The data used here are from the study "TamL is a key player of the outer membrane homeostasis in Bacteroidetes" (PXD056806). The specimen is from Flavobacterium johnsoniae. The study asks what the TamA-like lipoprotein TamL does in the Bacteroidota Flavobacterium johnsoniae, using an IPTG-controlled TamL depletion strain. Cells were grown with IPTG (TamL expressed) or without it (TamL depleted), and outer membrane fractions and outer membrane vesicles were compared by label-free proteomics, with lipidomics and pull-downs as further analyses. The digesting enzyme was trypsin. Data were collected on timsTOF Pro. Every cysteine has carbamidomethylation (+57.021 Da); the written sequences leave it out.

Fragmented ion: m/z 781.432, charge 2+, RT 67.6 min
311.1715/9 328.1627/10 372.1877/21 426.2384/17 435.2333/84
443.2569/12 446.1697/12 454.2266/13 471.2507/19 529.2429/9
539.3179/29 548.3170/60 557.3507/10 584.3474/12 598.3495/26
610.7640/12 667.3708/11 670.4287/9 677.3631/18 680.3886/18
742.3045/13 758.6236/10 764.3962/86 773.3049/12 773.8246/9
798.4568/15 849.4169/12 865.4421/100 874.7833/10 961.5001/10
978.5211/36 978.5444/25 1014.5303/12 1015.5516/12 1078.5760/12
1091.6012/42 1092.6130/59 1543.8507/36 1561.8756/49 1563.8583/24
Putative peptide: VTGNVLLTSEIPYR (confidence 99%)
Elemental formula: C70H116N18O22; Theoretical neutral mass: 1560.8512 Da; Measured neutral mass: 1560.849 Da; Stretches of unproven order: V1-N4, P12-R14
Labelled peaks: 372.1877 b4, 435.2333 y3, 443.2569 a5, 454.2266 b5-NH3, 471.2507 b5, 548.3170 y4, 584.3474 b6, 677.3631 y5, 680.3886 b7-NH3, 764.3962 y6, 798.4568 b8, 865.4421 y7, 961.5001 y8-NH3, 978.5211 y8, 1014.5303 b10, 1091.6012 y9